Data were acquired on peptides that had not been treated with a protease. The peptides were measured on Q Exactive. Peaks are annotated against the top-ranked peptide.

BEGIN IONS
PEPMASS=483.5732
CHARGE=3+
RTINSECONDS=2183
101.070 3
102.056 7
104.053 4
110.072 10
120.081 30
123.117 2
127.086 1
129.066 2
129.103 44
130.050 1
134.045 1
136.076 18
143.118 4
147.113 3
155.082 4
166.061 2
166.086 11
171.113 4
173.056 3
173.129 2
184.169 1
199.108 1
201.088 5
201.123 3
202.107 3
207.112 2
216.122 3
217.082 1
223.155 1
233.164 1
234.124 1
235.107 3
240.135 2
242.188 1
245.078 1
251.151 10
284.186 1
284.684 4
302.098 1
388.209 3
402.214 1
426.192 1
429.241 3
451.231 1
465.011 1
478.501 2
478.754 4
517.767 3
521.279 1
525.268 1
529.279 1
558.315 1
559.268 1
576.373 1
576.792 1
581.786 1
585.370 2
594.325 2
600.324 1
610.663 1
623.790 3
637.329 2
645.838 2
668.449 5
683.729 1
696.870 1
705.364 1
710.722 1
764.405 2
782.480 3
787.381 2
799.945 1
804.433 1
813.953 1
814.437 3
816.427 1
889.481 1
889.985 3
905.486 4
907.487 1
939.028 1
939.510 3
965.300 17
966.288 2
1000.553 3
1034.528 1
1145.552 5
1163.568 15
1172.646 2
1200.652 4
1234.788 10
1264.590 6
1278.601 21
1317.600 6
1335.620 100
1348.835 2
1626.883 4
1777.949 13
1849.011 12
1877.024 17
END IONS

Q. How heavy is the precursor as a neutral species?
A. The m/z less the proton mass (1.00728), all multiplied by 3, is 1447.698 Da.

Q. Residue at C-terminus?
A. A, that is, alanine.

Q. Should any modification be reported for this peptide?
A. Modifications to report: none.

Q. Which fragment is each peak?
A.
ion	m/z
y6	705.364
y7 +V	804.433
y8 +T	905.486
y9 +E	1034.528
y9++	517.767
y10 +E	1163.568
y11 +D	1278.601
y12 +G	1335.620
b2 +LG	171.113
y2-H2O	201.088
y10-H2O	1145.552
y12-H2O	1317.600
a2	143.118
internal-GDE	302.098
immonium E	102.056
immonium M	104.053

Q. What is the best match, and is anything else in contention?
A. LGDEETVRKAMEA
Reliability: 99%

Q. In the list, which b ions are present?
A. b2.

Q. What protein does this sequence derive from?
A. Phosphoglycerate mutase 2 (Pgam2, O70250), residues 233 to 245 (shared; other genes: 1).